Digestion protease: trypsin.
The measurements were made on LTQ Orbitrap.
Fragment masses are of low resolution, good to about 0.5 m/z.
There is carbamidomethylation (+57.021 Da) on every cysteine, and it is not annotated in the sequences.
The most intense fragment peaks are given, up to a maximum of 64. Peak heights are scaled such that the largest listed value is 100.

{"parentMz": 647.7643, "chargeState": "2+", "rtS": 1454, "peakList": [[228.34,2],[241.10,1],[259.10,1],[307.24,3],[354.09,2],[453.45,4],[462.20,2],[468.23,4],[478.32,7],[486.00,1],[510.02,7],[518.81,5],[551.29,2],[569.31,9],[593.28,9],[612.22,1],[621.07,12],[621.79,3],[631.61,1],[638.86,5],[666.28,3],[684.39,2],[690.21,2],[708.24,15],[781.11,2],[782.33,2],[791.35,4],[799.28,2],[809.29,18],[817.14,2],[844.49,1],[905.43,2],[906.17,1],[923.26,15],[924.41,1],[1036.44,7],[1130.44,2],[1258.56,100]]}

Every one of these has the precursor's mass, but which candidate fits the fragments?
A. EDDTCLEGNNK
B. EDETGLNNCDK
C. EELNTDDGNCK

Candidate C: EELNTDDGNCK. b and y ion matches: 2 for A, 0 for B and 12 for C.

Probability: 99%
Explained peaks:
- 809.29: y7
- 708.24: y6
- 923.26: y8
- 569.31: b5-H2O
- 593.28: y5
- 1036.44: y9
- 478.32: y4
- 518.81: y9++
- 638.86: precursor-H2O++
- 791.35: y7-H2O
- 468.23: b4-H2O
- 307.24: y2
- 1130.44: b10-H2O
- 905.43: y8-H2O
- 690.21: y6-H2O
- 354.09: b3-H2O
- 799.28: b7-H2O
- 259.10: b2
- 241.10: b2-H2O
- 924.41: y8 iso1